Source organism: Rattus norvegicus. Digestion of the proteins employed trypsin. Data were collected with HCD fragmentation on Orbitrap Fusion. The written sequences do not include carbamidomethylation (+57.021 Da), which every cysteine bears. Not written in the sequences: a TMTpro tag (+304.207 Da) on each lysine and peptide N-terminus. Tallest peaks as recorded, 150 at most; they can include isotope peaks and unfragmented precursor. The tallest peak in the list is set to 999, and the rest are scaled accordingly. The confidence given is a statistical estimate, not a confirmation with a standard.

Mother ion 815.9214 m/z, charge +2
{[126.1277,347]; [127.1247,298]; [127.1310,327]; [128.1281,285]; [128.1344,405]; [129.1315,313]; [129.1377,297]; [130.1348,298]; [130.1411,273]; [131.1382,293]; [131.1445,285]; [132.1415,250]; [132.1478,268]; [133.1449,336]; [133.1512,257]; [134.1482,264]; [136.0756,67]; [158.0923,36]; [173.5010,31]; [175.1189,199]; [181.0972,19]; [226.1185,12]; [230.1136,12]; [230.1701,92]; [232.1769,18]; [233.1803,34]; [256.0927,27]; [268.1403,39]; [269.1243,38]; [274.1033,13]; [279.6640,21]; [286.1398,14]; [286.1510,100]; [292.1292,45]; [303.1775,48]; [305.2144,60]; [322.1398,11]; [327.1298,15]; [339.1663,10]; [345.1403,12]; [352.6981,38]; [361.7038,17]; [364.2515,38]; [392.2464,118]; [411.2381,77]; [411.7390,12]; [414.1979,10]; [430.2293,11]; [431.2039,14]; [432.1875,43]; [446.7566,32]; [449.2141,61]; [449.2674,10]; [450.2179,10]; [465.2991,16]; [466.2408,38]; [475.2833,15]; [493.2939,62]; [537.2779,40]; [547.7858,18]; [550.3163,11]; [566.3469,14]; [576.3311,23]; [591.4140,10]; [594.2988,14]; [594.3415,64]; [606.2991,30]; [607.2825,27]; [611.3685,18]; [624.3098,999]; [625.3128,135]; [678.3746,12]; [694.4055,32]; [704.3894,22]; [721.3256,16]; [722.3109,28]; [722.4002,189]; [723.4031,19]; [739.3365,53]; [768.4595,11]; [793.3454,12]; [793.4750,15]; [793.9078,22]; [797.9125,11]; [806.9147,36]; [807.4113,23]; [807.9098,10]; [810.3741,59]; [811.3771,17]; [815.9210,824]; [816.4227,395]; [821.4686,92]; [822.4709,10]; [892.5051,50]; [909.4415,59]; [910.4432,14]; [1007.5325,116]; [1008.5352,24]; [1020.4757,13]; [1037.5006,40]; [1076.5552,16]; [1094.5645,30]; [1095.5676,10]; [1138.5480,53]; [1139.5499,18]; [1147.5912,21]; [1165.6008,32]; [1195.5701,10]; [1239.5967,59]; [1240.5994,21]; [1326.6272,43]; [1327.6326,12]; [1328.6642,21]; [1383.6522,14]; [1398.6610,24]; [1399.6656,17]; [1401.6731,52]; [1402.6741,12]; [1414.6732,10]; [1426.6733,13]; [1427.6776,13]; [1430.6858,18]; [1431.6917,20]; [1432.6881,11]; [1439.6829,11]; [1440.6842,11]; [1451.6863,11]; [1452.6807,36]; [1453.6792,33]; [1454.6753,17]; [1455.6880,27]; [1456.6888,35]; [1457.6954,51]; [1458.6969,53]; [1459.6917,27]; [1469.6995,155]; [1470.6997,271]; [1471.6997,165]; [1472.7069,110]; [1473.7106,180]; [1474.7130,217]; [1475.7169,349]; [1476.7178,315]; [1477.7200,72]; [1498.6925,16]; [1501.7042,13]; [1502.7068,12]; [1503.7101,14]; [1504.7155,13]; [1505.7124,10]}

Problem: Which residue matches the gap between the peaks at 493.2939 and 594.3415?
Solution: The difference is 101.0476, which corresponds to threonine (T), residue mass 101.0477.

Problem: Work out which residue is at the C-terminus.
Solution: The residue is arginine (R).

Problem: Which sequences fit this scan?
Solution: STTQVADSAYQR
Estimated probability: 0.99

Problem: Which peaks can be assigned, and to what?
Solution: reporter ion 126.13, reporter ion 127.12, reporter ion 127.13, reporter ion 128.13, reporter ion 128.13, reporter ion 129.13, reporter ion 129.14, reporter ion 130.13, reporter ion 130.14, reporter ion 131.14, reporter ion 131.14, reporter ion 132.14, reporter ion 132.15, reporter ion 133.14, reporter ion 133.15, reporter ion 134.15, Imm-Y 136.08, y1-NH3 158.09, y1 175.12, internal-TQ 230.11, internal-ADS-H2O 256.09, internal-ADS 274.10, internal-VAD 286.14, y2-NH3 286.15, internal-YQ 292.13, y2 303.18, whole tag 305.21, internal-SAY 322.14, internal-ADSA 345.14, a1 364.25, b1 392.25, internal-QVAD 414.20, internal-TTQV 430.23, y3-NH3 449.21, y3-NH3 iso1 450.22, a2 465.30, y3 466.24, b2-H2O 475.28, b2 493.29, y4 537.28, a3 566.35, b3-H2O 576.33, b3 594.34, y5-H2O 606.30, y5-NH3 607.28, y5 624.31, y5 iso1 625.31, a4 694.41, b4-H2O 704.39, y6-H2O 721.33, y6-NH3 722.31, b4 722.40, b4 iso1 723.40, y6 739.34, y7-NH3 793.35, a5 793.48, precursor-H2O^2 806.91, precursor-H2O^2 iso1 807.41, precursor-H2O^2 iso2 807.91, y7 810.37, y7 iso1 811.38, precursor^2 815.92, precursor^2 iso1 816.42, b5 821.47, b5 iso1 822.47, b6 892.51, y8 909.44, y8 iso1 910.44, b7 1007.53, b7 iso1 1008.54, y9-NH3 1020.48, y9 1037.50, b8-H2O 1076.56, b8 1094.56, b8 iso1 1095.57, y10 1138.55, y10 iso1 1139.55, b9-H2O 1147.59, b9 1165.60, y11 1239.60, y11 iso1 1240.60, b10 1328.66